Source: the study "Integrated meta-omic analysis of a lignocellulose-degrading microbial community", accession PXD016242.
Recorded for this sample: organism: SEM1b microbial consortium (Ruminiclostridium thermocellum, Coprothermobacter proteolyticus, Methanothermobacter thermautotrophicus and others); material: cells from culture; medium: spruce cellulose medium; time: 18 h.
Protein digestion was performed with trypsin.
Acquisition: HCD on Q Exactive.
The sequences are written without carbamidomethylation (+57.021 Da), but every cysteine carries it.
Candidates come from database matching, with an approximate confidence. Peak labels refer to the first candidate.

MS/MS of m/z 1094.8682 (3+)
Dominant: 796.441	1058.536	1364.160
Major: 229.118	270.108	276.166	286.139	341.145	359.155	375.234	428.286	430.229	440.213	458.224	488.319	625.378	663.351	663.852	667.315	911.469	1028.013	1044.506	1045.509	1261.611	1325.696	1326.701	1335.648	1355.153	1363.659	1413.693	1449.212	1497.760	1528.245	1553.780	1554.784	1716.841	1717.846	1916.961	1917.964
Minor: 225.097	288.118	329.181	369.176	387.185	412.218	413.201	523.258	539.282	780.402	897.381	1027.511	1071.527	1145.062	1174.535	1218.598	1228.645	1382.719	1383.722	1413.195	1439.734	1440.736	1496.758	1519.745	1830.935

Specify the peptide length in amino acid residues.
32 amino acid residues.

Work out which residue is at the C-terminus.
R = arginine.

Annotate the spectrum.
276.166 → y(2)
375.234 → y(3)
488.319 → y(4)
625.378 → y(5)
796.441 → y(7)
911.469 → y(8)
1058.536 → y(9)
1228.645 → y(11)
1325.696 → y(12)
663.351 → y(12)^2+
1382.719 → y(13)
1439.734 → y(14)
1496.758 → y(15)
1553.780 → y(16)
1716.841 → y(17)
1916.961 → y(19)
1027.511 → y(20)^2+
1261.611 → y(24)^2+
1363.659 → y(26)^2+
1413.195 → y(27)^2+
229.118 → b(2)
286.139 → b(3)
387.185 → b(4)
458.224 → b(5)
1355.153 → y(26)-17^2+
369.176 → b(4)-18
440.213 → b(5)-18
539.282 → b(6)-18
430.229 → a(5)
225.097 → SH internal
270.108 → EGT-18 internal
288.118 → EGT internal
329.181 → GTAV internal
359.155 → EGTA internal
663.852 → y(12)^2+ iso1
1028.013 → y(20)^2+ iso1
1326.701 → y(12) iso1
1364.160 → y(26)^2+ iso1
1383.722 → y(13) iso1
1413.693 → y(27)^2+ iso1
1440.736 → y(14) iso1
1497.760 → y(15) iso1
1554.784 → y(16) iso1
1717.846 → y(17) iso1
1917.964 → y(19) iso1

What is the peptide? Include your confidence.
VEGTAVGFSFFSHSIYGGGGPGIFN(+0.98)GNHIVTR - near certain, 98%

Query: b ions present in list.
b2, b3, b4 and b5.

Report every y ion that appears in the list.
y2, y3, y4, y5, y7, y8, y9, y11, y12, y13, y14, y15, y16, y17, y19, y20, y24, y26 and y27.

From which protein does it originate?
Methyl-coenzyme M reductase I subunit beta (mcrB, O27236, Methanothermobacter thermautotrophicus), residues 352 to 383.